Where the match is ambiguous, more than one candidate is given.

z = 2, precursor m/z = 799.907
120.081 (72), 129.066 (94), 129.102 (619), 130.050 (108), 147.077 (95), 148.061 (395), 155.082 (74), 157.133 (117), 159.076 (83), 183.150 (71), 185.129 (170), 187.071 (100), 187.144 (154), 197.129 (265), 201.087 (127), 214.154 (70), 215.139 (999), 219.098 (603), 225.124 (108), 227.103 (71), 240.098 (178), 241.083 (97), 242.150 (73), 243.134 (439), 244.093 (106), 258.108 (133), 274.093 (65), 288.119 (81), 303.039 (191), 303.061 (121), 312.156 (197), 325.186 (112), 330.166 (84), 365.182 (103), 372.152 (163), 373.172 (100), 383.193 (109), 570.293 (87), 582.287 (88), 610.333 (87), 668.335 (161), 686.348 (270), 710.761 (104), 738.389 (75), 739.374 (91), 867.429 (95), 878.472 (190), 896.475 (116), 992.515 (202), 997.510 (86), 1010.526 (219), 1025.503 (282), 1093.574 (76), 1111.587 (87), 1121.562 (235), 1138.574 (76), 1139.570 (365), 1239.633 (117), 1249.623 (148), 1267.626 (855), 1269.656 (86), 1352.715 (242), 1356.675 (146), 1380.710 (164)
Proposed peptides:
  ELSAERPLNEQIAE 99%
Modifications: none | Theoretical neutral mass: 1597.7948 Da | Intensity explained: 69% | Bonds covered: 8 of 13 | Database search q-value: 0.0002 | Source protein: Secretogranin-3 (SCG3, Q8WXD2) | Protein positions: 35-48 | Specificity: one end was not made by the enzyme
What each peak is: y1-H2O 130.050, y1 148.061, int. IA-CO 157.133, int. SA 159.076, int. IA 185.129, y2-H2O 201.087, int. QI-CO 214.154, a2 215.139, y2 219.098, b2-H2O 225.124, int. EQ-H2O 240.098, int. QI 242.150, b2 243.134, int. NE 244.093, int. EQ 258.108, int. SAE 288.119, b3-H2O 312.156, int. PLN 325.186, b3 330.166, int. NEQ 372.152, b4-H2O 383.193, b10++ 570.293, int. PLNEQ 582.287, b6-H2O 668.335, b6 686.348, b8-H2O 878.472, b9-H2O 992.515, b9 1010.526, b10-H2O 1121.562, b10 1139.570, a11 1239.633, b11-H2O 1249.623, b11 1267.626, a12 1352.715, y12 1356.675, b12 1380.710

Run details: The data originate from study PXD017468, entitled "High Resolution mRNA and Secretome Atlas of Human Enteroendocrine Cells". The origin of the sample is Homo sapiens. Conditions of this sample: material: organoid conditioned medium; treatment: forskolin; dose: 10 µM; time: 24 h secretion after 5 days differentiation; extract: 10 kDa filtrate, endogenous peptides. Cleaved with trypsin. Fragmentation: HCD; instrument: Q Exactive HF.